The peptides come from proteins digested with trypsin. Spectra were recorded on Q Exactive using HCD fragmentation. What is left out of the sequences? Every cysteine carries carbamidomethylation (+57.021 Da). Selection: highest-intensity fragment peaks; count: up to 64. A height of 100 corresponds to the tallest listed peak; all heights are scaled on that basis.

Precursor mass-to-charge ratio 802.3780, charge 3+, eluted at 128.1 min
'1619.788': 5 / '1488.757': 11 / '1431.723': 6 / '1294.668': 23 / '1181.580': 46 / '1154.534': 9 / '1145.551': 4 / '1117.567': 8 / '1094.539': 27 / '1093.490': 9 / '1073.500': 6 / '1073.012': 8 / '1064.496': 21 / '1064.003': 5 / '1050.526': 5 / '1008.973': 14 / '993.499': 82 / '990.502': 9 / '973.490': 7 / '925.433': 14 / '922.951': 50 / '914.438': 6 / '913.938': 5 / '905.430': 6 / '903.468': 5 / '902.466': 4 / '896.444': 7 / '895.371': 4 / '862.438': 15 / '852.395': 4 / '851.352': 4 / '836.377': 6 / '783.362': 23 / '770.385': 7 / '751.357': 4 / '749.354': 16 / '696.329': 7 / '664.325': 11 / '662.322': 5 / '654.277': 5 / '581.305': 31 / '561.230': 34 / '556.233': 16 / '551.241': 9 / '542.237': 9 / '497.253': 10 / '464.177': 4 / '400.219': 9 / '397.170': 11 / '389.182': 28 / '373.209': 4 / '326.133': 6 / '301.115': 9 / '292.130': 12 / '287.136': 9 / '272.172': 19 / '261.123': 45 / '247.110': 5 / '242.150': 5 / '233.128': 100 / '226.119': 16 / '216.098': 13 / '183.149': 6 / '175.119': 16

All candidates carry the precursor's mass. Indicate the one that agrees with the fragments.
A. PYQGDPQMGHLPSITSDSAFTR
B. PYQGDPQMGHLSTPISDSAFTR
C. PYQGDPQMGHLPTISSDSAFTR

Which one? B, PYQGDPQMGHLSTPISDSAFTR.

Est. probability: 0.99
Marked peaks: 175.119 -> y1; 226.119 -> internal PQ; 233.128 -> a2; 261.123 -> b2; 292.130 -> internal YQ; 301.115 -> internal QGD; 389.182 -> b3; 464.177 -> internal YQGD; 497.253 -> y9++; 551.241 -> internal PQMGH; 556.233 -> b10++; 561.230 -> b5; 581.305 -> y5; 664.325 -> internal PQMGHL; 696.329 -> y6; 783.362 -> y7; 896.444 -> y8; 913.938 -> y17-H2O++; 914.438 -> y17-NH3++; 922.951 -> y17++; 993.499 -> y9; 1008.973 -> y19++; 1064.003 -> y20-H2O++; 1064.496 -> y20-NH3++; 1073.012 -> y20++; 1094.539 -> y10; 1154.534 -> y21++; 1181.580 -> y11; 1294.668 -> y12; 1431.723 -> y13; 1488.757 -> y14; 1619.788 -> y15